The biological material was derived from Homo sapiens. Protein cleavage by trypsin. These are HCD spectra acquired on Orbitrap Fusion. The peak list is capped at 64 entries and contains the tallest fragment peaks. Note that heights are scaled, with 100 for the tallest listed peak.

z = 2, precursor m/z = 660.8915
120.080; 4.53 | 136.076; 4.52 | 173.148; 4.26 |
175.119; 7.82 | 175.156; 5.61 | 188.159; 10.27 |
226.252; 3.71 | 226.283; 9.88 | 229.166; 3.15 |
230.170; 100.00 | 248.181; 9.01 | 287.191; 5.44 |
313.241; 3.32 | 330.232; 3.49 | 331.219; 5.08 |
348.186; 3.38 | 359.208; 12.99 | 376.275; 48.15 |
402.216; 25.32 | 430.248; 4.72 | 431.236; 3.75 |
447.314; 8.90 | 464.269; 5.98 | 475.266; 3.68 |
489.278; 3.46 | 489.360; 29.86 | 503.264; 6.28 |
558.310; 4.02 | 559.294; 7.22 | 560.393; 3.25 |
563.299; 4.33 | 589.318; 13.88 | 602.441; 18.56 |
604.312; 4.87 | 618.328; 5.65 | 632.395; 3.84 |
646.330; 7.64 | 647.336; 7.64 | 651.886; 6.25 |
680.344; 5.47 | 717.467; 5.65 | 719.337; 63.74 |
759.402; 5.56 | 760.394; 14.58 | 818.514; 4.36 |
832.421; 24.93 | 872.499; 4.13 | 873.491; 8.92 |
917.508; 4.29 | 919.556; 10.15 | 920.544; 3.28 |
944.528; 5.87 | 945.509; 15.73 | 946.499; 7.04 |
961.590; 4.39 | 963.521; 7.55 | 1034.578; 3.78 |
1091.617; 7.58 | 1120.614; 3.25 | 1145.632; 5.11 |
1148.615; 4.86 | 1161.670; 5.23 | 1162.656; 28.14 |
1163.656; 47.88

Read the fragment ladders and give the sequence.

Charge 2+ and m/z 660.8915 put the neutral mass of the precursor at 1319.768 Da.

Here is the y series, read from the C-terminus and starting from water plus a proton (19.018):
y1 376.275: +357.257 = K(+229.16)
y2 489.360: +113.085 = L/I
y3 602.441: +113.081 = L/I
y4 717.467: +115.026 = D
y5 818.514: +101.047 = T
y6 919.556: +101.042 = T
y7 1034.578: +115.022 = D
From the final y ion to the full peptide (MH+): 286.20 = G with the terminal +229.16

The b ladder begins at 1.007 (a proton) and is read from the N-terminus:
b1 287.191: +286.184 = G with the terminal +229.16
b2 402.216: +115.025 = D
b3 503.264: +101.048 = T
b4 604.312: +101.048 = T
b5 719.337: +115.025 = D
b6 832.421: +113.084 = L/I
b7 945.509: +113.088 = L/I
Subtracting water and the last b ion from MH+: 357.26 = K(+229.16)

The peptide [+229.1629]-GDTTDLLK[+229.1629] is the match, with a theoretical mass of 1319.770 Da. Note that the steps do not separate L from I.

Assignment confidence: 99%
Fragment matches:
376.275 → y1
489.360 → y2
602.441 → y3
717.467 → y4
818.514 → y5
919.556 → y6
1034.578 → y7
287.191 → b1
402.216 → b2
503.264 → b3
604.312 → b4
719.337 → b5
832.421 → b6
945.509 → b7
475.266 → a3
917.508 → a7
651.886 → parent-H2O++
230.170 → intact tag